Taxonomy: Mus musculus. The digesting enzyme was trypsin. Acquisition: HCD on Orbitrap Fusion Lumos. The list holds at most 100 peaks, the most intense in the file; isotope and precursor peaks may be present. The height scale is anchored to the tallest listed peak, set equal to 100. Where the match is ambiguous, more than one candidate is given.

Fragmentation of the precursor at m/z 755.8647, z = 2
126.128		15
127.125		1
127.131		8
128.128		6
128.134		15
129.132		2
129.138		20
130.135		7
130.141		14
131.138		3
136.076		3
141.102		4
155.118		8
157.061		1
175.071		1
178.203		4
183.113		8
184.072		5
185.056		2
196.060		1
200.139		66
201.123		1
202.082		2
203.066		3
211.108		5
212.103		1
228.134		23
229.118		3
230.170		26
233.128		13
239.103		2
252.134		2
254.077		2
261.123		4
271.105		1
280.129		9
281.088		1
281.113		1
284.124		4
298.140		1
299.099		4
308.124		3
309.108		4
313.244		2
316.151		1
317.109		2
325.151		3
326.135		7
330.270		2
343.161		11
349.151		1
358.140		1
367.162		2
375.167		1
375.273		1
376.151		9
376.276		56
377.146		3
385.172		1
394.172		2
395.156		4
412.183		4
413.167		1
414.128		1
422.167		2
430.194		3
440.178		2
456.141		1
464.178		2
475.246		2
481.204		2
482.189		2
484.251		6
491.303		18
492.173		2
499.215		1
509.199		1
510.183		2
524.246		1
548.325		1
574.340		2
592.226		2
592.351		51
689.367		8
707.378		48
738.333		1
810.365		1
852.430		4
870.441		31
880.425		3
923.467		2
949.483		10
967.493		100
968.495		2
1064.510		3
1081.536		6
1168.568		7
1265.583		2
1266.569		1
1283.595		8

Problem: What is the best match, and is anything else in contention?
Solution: NIDSNPYDTDK[TMT6plex]
Confidence: 99%

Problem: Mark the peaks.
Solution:
ion	m/z
y_1+	376.276
y_2+	491.303
y_3+	592.351
y_4+	707.378
y_5+	870.441
y_6+	967.493
y_6++	484.251
y_7+	1081.536
y_8+	1168.568
y_9+	1283.595
b_2+	228.134
b_3+	343.161
b_4+	430.194
y_3-H2O+	574.340
y_4-H2O+	689.367
y_5-H2O+	852.430
y_6-H2O+	949.483
y_6-H2O++	475.246
y_7-NH3+	1064.510
y_9-H2O+	1265.583
y_9-NH3+	1266.569
b_2-NH3+	211.108
b_3-H2O+	325.151
b_3-NH3+	326.135
b_4-H2O+	412.183
b_4-NH3+	413.167
a_2+	200.139
internal DS-CO	175.071
internal SN-H2O	184.072
internal DS-H2O	185.056
internal ID-CO	201.123
internal SN	202.082
internal DS	203.066
internal NP	212.103
internal ID	229.118
internal PY-CO	233.128
internal PY	261.123
internal IDS-H2O	298.140
internal DSN-H2O	299.099
internal IDS	316.151
internal DSN	317.109
internal NPY	375.167
internal PYD	376.151
internal PYDTD	592.226
immonium Y	136.076
tag ion	230.170
tag reporter	126.128
tag reporter	127.125
tag reporter	127.131
tag reporter	128.128
tag reporter	128.134
tag reporter	129.132
tag reporter	129.138
tag reporter	130.135
tag reporter	130.141
tag reporter	131.138
y_6+ M+1	968.495

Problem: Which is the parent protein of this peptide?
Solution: Vesicle-fusing ATPase (Nsf, P46460), residues 106 to 116.

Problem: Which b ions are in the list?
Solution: b2, b3 and b4.